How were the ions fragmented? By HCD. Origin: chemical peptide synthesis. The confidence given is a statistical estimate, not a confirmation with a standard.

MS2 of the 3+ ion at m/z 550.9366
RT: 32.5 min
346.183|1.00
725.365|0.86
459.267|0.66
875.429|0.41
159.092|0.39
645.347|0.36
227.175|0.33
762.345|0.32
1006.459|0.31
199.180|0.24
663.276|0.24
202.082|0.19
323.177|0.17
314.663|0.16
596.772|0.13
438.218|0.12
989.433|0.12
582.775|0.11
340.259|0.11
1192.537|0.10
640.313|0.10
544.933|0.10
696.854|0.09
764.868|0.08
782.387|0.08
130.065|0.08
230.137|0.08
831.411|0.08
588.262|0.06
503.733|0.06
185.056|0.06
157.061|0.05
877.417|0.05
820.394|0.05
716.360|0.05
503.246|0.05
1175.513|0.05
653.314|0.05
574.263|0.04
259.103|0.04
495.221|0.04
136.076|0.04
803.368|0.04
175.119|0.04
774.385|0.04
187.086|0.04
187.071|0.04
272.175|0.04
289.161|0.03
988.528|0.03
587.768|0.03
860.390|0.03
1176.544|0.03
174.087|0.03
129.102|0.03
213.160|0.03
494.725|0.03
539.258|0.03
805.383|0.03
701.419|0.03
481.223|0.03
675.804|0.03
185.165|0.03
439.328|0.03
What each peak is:
ion	m/z
y1	175.119
y2	289.161
y3	346.183
y4	459.267
y4 2+	230.137
y5	645.347
y5 2+	323.177
y6	774.385
y7	831.411
y10 2+	640.313
y11 2+	696.854
y12 2+	725.365
y13 2+	782.387
b2	202.082
b3	259.103
b7	820.394
b8	877.417
b9	1006.459
b9 2+	503.733
b10	1192.537
b10 2+	596.772
b11 2+	653.314
y5-NH3 2+	314.663
y12-H2O 2+	716.360
b2-NH3	185.056
b7-NH3	803.368
b8-NH3	860.390
b9-NH3	989.433
b9-H2O 2+	494.725
b9-NH3 2+	495.221
b10-NH3	1175.513
b10-H2O 2+	587.768
b10-NH3 2+	588.262
a2	174.087
prec-H2O 3+	544.933
internal EG	187.071
Y immonium	136.076
W immonium	159.092
Potential peptides: {"SNGLRYEGEWLGNR": "99%"}
Modifications: none; Mass error: -1.8 ppm; Matched intensity: 69%; Observed mass: 1649.788 Da; Order not fixed by the main ion series: R5-E7